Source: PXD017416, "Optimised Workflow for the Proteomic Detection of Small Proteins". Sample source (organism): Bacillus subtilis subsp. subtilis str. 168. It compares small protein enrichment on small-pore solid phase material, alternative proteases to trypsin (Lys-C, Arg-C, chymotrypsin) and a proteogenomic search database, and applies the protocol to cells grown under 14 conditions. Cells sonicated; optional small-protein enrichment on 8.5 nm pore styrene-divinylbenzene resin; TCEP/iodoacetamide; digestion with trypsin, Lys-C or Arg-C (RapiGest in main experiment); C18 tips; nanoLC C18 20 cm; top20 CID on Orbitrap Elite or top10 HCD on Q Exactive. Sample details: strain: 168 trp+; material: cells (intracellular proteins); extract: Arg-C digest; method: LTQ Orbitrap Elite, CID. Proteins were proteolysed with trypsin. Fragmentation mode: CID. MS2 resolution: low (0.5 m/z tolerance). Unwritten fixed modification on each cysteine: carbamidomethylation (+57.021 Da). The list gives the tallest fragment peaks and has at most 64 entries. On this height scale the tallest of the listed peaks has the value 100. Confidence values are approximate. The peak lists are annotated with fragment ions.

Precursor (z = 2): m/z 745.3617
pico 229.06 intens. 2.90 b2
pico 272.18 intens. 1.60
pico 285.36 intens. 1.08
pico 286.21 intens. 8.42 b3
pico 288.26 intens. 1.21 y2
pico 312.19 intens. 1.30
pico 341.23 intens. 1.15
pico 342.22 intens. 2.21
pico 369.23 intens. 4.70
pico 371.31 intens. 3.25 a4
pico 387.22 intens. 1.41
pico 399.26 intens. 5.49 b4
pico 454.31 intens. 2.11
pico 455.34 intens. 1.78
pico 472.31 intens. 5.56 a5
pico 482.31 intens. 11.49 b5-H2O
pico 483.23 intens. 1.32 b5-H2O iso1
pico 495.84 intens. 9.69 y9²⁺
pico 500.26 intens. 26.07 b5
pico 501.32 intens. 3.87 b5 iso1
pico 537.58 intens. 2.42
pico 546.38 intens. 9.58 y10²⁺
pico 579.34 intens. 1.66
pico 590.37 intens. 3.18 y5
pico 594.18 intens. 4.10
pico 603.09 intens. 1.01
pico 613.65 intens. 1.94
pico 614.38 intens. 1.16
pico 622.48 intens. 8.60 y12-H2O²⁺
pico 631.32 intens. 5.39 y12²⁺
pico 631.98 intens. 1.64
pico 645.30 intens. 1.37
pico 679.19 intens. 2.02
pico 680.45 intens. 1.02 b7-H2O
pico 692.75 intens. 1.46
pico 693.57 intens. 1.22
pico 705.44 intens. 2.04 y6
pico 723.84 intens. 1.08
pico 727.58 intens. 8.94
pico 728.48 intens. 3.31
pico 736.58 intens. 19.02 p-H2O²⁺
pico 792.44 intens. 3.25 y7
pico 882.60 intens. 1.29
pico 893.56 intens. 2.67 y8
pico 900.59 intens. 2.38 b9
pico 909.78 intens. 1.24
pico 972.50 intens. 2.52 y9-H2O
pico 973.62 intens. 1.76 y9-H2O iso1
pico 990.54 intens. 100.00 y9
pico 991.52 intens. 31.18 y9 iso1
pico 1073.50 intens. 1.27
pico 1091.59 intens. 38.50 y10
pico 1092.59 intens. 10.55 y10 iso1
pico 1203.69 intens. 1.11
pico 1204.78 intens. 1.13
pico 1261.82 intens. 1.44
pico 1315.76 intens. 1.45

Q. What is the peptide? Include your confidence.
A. DLGLTPTSDGNMIR
Certainty: high, 99%

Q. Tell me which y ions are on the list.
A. y2, y5, y6, y7, y8, y9, y10 and y12.

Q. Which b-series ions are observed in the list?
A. b2, b3, b4, b5 and b9.

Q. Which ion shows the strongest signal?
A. The identity of the m/z 990.54 peak is y9: the last 9 residues (PTSDGNMIR), charge 1+.